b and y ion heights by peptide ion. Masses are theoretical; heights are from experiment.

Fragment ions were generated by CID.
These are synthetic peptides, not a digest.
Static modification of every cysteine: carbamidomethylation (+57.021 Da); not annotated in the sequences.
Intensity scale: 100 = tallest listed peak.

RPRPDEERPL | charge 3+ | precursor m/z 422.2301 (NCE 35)
  205.635 6 [b3^2]
  229.155 13 [y2]
  254.161 11 [b2]
  311.675 100 [b5^2]
  376.196 11 [b6^2]
  410.262 9 [b3]
  428.214 4 [y7^2]
  440.717 11 [b7^2]
  506.265 6 [y8^2]
  514.298 20 [y4]
  518.768 7 [b8^2]
  554.791 48 [y9^2]
  567.294 2 [b9^2]
  643.341 39 [y5]
  758.368 2 [y6]
  855.421 6 [y7]

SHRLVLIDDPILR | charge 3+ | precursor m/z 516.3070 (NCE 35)
  175.119 3 [y1]
  225.098 4 [b2]
  247.645 3 [b4^2]
  249.674 18 [y4^2]
  288.203 6 [y2]
  297.180 29 [b5^2]
  307.187 4 [y5^2]
  353.722 63 [b6^2]
  364.701 2 [y6^2]
  381.199 5 [b3]
  401.287 11 [y3]
  410.264 82 [b7^2]
  421.243 11 [y7^2]
  467.777 63 [b8^2]
  477.785 8 [y8^2]
  494.283 8 [b4]
  498.340 99 [y4]
  525.291 50 [b9^2]
  573.817 5 [b10^2]
  593.352 38 [b5]
  613.367 38 [y5]
  630.359 4 [b11^2]
  661.911 16 [y11^2]
  686.901 7 [b12^2]
  706.436 56 [b6]
  728.394 100 [y6]
  730.441 4 [y12^2]
  819.520 9 [b7]
  841.478 26 [y7]
  934.547 4 [b8]
  954.562 11 [y8]
  1049.574 5 [b9]

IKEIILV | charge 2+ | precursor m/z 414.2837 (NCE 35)
  118.086 3 [y1]
  231.170 39 [y2]
  242.186 13 [b2]
  242.660 2 [b4^2]
  299.202 2 [b5^2]
  344.254 17 [y3]
  355.744 31 [b6^2]
  371.229 3 [b3]
  457.338 1 [y4]
  484.313 27 [b4]
  586.381 13 [y5]
  597.397 59 [b5]
  710.481 100 [b6]
  714.476 4 [y6]

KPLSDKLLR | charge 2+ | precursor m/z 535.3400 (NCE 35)
  175.119 6 [y1]
  226.155 9 [b2]
  288.203 1 [y2]
  322.708 2 [y5^2]
  339.239 4 [b3]
  366.224 2 [y6^2]
  401.287 4 [y3]
  422.766 7 [y7^2]
  426.271 2 [b4]
  471.293 100 [y8^2]
  529.382 21 [y4]
  541.298 6 [b5]
  644.409 5 [y5]
  669.393 1 [b6]
  731.441 28 [y6]
  844.525 22 [y7]
  895.561 5 [b8]
  941.578 38 [y8]

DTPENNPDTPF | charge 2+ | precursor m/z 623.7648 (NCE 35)
  217.082 2 [b2]
  263.139 37 [y2]
  314.135 2 [b3]
  364.187 10 [y3]
  443.177 6 [b4]
  479.214 3 [y4]
  557.220 27 [b5]
  576.266 100 [y5]
  671.263 83 [b6]
  690.309 24 [y6]
  768.316 4 [b7]
  804.352 15 [y7]
  883.343 15 [b8]
  933.395 1 [y8]
  984.391 45 [b9]
  1030.448 2 [y9]
  1081.443 2 [b10]

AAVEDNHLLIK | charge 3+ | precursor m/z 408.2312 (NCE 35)
  143.081 5 [b2]
  242.150 1 [b3]
  369.237 2 [y6^2]
  426.751 3 [y7^2]
  482.248 4 [b9^2]
  491.272 16 [y8^2]
  540.806 100 [y9^2]
  576.325 12 [y10^2]

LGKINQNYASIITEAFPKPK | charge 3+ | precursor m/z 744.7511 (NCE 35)
  244.166 15 [y2]
  299.208 6 [b3]
  344.213 3 [y6^2]
  372.261 6 [y3]
  412.292 18 [b4]
  459.258 15 [y8^2]
  469.313 35 [y4]
  501.772 6 [b9^2]
  515.800 9 [y9^2]
  526.335 12 [b5]
  545.288 15 [b10^2]
  572.342 6 [y10^2]
  601.830 15 [b11^2]
  615.858 18 [y11^2]
  616.382 56 [y5]
  651.377 21 [y12^2]
  654.393 59 [b6]
  658.372 12 [b12^2]
  687.419 65 [y6]
  708.896 32 [b13^2]
  732.909 65 [y13^2]
  768.436 9 [b7]
  773.417 12 [b14^2]
  789.930 9 [y14^2]
  808.936 18 [b15^2]
  816.461 38 [y7]
  853.959 6 [y15^2]
  882.470 18 [b16^2]
  910.981 68 [y16^2]
  917.509 100 [y8]
  930.996 12 [b17^2]
  931.500 15 [b8]
  967.523 59 [y17^2]
  995.044 32 [b18^2]
  1002.537 18 [b9]
  1030.593 38 [y9]
  1031.570 29 [y18^2]
  1043.570 15 [b19^2]
  1060.081 9 [y19^2]
  1089.569 12 [b10]
  1143.677 6 [y10]
  1202.653 18 [b11]
  1230.709 12 [y11]
  1315.737 6 [b12]
  1763.933 6 [b16]

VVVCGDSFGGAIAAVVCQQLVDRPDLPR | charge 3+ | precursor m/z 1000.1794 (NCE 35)
  298.213 1 [b3]
  377.222 3 [y6^2]
  385.256 6 [y3]
  458.243 3 [b4]
  515.265 3 [b5]
  630.292 4 [b6]
  668.870 1 [y11^2]
  717.324 4 [b7]
  748.886 3 [y12^2]
  753.437 8 [y6]
  798.420 9 [y13^2]
  847.954 5 [y14^2]
  864.392 5 [b8]
  868.464 3 [y7]
  883.473 13 [y15^2]
  918.991 21 [y16^2]
  921.413 5 [b9]
  967.532 6 [y8]
  975.533 15 [y17^2]
  978.435 5 [b10]
  1011.052 5 [y18^2]
  1039.562 22 [y19^2]
  1049.472 3 [b11]
  1068.073 92 [y20^2]
  1141.607 37 [y21^2]
  1162.556 1 [b12]
  1185.123 38 [y22^2]
  1201.601 1 [b23^2]
  1208.675 3 [y10]
  1233.593 3 [b13]
  1242.637 22 [y23^2]
  1271.148 100 [y24^2]
  1351.163 79 [y25^2]
  1400.697 36 [y26^2]
  1403.699 3 [b15]

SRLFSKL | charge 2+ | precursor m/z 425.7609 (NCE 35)
  132.102 6 [y1]
  244.140 7 [b2]
  260.197 8 [y2]
  296.166 1 [b5^2]
  347.229 7 [y3]
  357.224 7 [b3]
  360.214 20 [b6^2]
  382.245 1 [y6^2]
  494.297 2 [y4]
  504.293 50 [b4]
  591.325 100 [b5]
  607.381 4 [y5]
  719.420 41 [b6]

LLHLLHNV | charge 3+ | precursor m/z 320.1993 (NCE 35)
  118.086 2 [y1]
  227.175 2 [b2]
  232.129 3 [y2]
  241.640 12 [y4^2]
  298.182 10 [y5^2]
  364.234 13 [b3]
  366.711 8 [y6^2]
  369.188 1 [y3]
  421.256 24 [b7^2]
  423.253 100 [y7^2]
  482.272 2 [y4]
  595.356 3 [y5]